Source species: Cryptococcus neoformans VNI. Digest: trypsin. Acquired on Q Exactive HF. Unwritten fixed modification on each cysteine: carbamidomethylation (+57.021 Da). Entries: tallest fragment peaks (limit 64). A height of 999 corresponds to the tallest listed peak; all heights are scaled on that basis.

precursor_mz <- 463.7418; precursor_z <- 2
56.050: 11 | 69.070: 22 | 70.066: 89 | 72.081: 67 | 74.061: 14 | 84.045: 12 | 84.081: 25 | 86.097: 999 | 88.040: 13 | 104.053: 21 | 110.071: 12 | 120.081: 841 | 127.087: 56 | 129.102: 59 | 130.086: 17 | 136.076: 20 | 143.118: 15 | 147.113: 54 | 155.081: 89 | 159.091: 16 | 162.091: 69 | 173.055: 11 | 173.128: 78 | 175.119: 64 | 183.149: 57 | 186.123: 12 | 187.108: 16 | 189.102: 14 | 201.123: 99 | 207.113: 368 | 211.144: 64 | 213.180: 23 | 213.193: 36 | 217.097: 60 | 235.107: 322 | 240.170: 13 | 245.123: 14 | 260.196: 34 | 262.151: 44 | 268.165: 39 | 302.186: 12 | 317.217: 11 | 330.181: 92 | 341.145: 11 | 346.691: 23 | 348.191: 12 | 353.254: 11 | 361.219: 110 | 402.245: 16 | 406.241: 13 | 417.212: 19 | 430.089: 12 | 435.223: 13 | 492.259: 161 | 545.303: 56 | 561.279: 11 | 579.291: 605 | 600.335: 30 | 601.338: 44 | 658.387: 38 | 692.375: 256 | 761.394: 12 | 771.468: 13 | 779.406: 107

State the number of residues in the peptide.
Its length is 8 residues.

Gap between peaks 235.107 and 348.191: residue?
The gap amounts to 113.084; the matching residue is leucine or isoleucine (L/I) at residue mass 113.084.

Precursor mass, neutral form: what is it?
It is 925.469 Da, since (m/z − 1.00728) × 2 gives that value.

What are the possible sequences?
FSISMVSR
Chance of being right: 99%

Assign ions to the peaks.
86.097 = imm(L/I) | 120.081 = imm(F) | 579.291 = y5 | 207.113 = a2 | 235.107 = b2 | 692.375 = y6 | 492.259 = y4 | 361.219 = y3 | 779.406 = y7 | 201.123 = SI internal | 330.181 = b3-H2O | 173.128 = SI-CO internal | 72.081 = imm(V) | 175.119 = y1 | 217.097 = b2-H2O | 262.151 = y2 | 346.691 = y6++ | 104.053 = imm(M) | 417.212 = b4-H2O | 187.108 = VS internal | 245.123 = y2-NH3 | 435.223 = b4 | 348.191 = b3 | 761.394 = y7-H2O | 561.279 = y5-H2O

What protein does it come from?
Aminopeptidase 2 (CNAG_04009, J9VLP9), residues 246 to 253.

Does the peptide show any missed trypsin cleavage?
There are none.

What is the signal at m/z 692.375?
For m/z 692.375, the assignment is y6: the last 6 residues (ISMVSR), charge 1+.

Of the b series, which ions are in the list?
b2, b3 and b4.